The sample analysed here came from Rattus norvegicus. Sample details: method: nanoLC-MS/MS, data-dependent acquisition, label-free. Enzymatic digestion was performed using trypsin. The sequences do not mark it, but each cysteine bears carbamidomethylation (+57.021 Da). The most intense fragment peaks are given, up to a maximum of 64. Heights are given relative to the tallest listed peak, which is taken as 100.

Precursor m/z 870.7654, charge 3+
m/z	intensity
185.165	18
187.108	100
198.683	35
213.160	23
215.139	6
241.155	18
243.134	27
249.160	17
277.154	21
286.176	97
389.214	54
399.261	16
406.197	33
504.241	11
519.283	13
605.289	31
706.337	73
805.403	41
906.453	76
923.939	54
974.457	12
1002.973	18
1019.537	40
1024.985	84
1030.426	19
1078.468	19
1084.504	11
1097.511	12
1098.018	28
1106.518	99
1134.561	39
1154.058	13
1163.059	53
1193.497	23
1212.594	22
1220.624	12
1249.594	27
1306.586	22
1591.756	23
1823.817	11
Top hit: SVVLYTTPTTYIDDITVTTDVDR + a sodium ion in place of a proton (+21.982 Da) (site open) - highly likely, 90%
Source protein: Beta-glucuronidase (Gusb, P06760) | Position in protein: 216-238
Assigned peaks: 389.214 -> y3, 504.241 -> y4, 605.289 -> y5, 706.337 -> y6, 805.403 -> y7, 906.453 -> y8, 1019.537 -> y9, 1134.561 -> y10, 923.939 -> y16^2+, 974.457 -> y17^2+, 1024.985 -> y18^2+, 1106.518 -> y19^2+, 1163.059 -> y20^2+, 1212.594 -> y21^2+, 187.108 -> b2, 286.176 -> b3, 399.261 -> b4, 1591.756 -> b14, 1097.511 -> y19-18^2+, 1154.058 -> y20-18^2+, 185.165 -> int VL-28, 213.160 -> int VL, 215.139 -> int IT, 249.160 -> int LY-28, 277.154 -> int LY, 1098.018 -> y19-18^2+ isotope